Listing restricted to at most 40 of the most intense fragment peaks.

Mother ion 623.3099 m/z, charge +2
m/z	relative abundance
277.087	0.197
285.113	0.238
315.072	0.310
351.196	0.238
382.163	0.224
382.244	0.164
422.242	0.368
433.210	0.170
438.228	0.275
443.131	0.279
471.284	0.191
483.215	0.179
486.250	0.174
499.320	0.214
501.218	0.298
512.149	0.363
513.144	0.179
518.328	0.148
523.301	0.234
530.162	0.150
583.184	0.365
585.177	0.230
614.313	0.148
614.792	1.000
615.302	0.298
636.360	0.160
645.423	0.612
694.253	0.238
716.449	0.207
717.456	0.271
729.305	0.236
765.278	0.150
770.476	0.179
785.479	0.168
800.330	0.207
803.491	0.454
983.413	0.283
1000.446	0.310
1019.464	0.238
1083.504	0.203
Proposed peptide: C(+39.99)GGGQSAKALSVK
Conf.: medium
Neutral mass: 1244.605 Da
Interpreted peaks:
y6	645.423
y8	803.491
y11²⁺	523.301
b4	315.072
b5	443.131
b6	530.162
b9	800.330
b11	1000.446
y5-H2O	499.320
y8-H2O	785.479
b6-H2O	512.149
b7-H2O	583.184
b11-NH3	983.413
precursor-H2O²⁺	614.313
precursor-NH3²⁺	614.792

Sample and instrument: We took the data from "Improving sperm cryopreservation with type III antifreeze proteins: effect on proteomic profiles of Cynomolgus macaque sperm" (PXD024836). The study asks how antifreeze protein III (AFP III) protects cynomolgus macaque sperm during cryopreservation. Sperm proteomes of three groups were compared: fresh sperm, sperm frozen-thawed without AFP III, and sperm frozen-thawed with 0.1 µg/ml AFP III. Digestion enzyme: trypsin. MS/MS acquired on timsTOF Pro.